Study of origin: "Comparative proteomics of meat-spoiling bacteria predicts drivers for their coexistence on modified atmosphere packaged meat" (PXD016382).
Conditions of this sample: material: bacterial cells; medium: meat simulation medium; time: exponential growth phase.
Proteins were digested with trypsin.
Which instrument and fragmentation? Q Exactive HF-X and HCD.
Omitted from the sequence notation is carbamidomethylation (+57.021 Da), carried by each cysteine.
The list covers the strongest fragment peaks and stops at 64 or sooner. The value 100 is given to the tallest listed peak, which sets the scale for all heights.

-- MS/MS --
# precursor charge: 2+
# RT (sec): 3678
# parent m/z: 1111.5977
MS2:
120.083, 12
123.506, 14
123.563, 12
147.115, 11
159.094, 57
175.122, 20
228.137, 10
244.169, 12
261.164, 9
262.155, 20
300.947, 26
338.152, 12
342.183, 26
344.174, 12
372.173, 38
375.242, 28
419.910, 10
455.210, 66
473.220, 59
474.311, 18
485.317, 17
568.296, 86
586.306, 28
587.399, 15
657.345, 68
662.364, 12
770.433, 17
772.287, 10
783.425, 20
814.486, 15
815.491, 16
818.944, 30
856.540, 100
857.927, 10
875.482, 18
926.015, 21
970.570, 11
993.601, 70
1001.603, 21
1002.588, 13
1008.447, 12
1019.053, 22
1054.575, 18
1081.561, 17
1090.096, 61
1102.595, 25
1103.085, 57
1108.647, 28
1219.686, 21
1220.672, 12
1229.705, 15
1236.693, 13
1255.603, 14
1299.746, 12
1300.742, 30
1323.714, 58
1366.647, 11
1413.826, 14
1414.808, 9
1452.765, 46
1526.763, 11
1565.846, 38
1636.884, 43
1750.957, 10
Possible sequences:
1. [+43.0058]-AAWTIALESQDHPTALVLSR | good
Modified residues: carbamylation on the N-terminus
Calculated mass: 2221.1491 Da
Intensity explained: 68%
Bonds covered: 16 of 19
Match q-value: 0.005
Protein match: Transketolase (tkt, A0A1D2K664)
Organism: Brochothrix thermosphacta
Measured neutral mass: 2221.181 Da
Order taken from the database: Q10-D11, P13-A15
What each peak is: 175.122 -> y1, 262.155 -> y2, 375.242 -> y3, 474.311 -> y4, 587.399 -> y5, 856.540 -> y8, 993.601 -> y9, 1236.693 -> y11, 1323.714 -> y12, 662.364 -> y12++, 1452.765 -> y13, 1565.846 -> y14, 783.425 -> y14++, 1636.884 -> y15, 818.944 -> y15++, 875.482 -> y16++, 926.015 -> y17++, 1019.053 -> y18++, 1054.575 -> y19++, 372.173 -> b3, 473.220 -> b4, 586.306 -> b5, 657.345 -> b6, 770.433 -> b7, 1366.647 -> b12, 455.210 -> b4-H2O, 568.296 -> b5-H2O, 344.174 -> a3, 1102.595 -> p-H2O++, 1103.085 -> p-NH3++, 159.094 -> Imm-W